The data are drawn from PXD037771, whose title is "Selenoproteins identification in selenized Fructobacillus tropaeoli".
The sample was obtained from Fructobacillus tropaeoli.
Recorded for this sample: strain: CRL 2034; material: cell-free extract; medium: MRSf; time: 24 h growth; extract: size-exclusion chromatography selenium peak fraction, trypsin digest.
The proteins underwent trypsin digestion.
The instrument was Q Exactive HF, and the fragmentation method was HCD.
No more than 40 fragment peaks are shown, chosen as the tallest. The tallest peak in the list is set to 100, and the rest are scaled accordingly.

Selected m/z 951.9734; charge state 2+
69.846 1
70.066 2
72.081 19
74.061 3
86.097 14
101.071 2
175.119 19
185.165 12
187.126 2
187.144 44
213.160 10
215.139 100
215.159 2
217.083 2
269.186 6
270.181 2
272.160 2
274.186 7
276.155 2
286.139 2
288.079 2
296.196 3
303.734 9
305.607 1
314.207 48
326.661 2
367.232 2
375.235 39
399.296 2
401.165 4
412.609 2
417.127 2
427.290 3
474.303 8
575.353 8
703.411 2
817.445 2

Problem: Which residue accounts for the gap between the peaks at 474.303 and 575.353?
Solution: The gap comes to 101.050. The residue that fits is threonine (T), residue mass 101.048.

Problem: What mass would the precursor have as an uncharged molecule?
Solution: It comes to 1901.932 Da, via (m/z − 1.00728) × 2.

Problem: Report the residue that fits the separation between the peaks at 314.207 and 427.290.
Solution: The peaks are 113.083 apart, matching leucine or isoleucine (L/I) with residue mass 113.084.

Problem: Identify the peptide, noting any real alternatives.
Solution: TLVLGDDEQDNQTVTVR
Certainty: 0.99
Alternatives: none in contention

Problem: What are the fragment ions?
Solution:
* 215.139 = b2
* 314.207 = b3
* 187.144 = a2
* 375.235 = y3
* 72.081 = immonium V
* 175.119 = y1
* 86.097 = immonium L/I
* 185.165 = int. LV-CO
* 213.160 = int. LV
* 474.303 = y4
* 575.353 = y5
* 274.186 = y2
* 401.165 = int. LGDD
* 427.290 = b4
* 296.196 = b3-H2O
* 74.061 = a1
* 817.445 = y7
* 703.411 = y6
* 417.127 = int. GDDE
* 399.296 = a4
* 286.139 = int. LGD
* 101.071 = immonium Q
* 270.181 = int. VLG